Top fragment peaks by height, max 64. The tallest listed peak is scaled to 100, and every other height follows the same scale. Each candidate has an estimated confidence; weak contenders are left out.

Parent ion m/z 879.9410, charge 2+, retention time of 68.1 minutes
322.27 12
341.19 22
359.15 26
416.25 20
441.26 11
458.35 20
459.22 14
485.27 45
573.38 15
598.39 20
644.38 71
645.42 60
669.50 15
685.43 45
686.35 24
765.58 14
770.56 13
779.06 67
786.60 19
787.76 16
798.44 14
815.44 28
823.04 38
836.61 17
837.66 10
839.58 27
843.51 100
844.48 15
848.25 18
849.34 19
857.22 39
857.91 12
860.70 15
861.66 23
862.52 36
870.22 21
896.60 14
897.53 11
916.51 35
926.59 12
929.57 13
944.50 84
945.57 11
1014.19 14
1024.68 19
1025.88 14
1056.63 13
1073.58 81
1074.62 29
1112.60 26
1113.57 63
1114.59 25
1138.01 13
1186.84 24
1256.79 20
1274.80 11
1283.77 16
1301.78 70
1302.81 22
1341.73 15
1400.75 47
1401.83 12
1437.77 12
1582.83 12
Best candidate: NPFVDLETGTSLYFR, 99%
Modifications: none
Formula: C81H119N19O25
Precursor mass error: +2.8 ppm
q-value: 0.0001
Protein: Small ribosomal subunit protein uS5 C-terminal domain-containing protein (Tb10.70.0530, Q38AX6)
Organism: Trypanosoma brucei
Neutral mass: 1757.867 Da
Residues whose order the peaks leave open: P2-F3, F14-R15
Ions assigned: 322.27: y2; 341.19: b3-H2O; 359.15: b3; 441.26: b4-NH3; 458.35: b4; 485.27: y3; 573.38: b5; 598.39: y4; 669.50: b6-NH3; 685.43: y5; 686.35: b6; 786.60: y6; 798.44: b7-NH3; 815.44: b7; 823.04: y14++; 843.51: y7; 844.48: y7 isotope; 916.51: b8; 944.50: y8; 945.57: y8 isotope; 1056.63: b10-H2O or y9-NH3; 1073.58: y9; 1274.80: b12; 1301.78: y11; 1302.81: y11 isotope; 1400.75: y12; 1401.83: y12 isotope; 1437.77: b13

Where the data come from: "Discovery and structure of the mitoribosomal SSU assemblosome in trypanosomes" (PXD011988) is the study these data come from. Taxonomy: Trypanosoma brucei brucei TREU927. Peptides were generated by digestion with trypsin. Data acquired on LTQ Orbitrap Elite. Fragment tolerance: 0.5 m/z.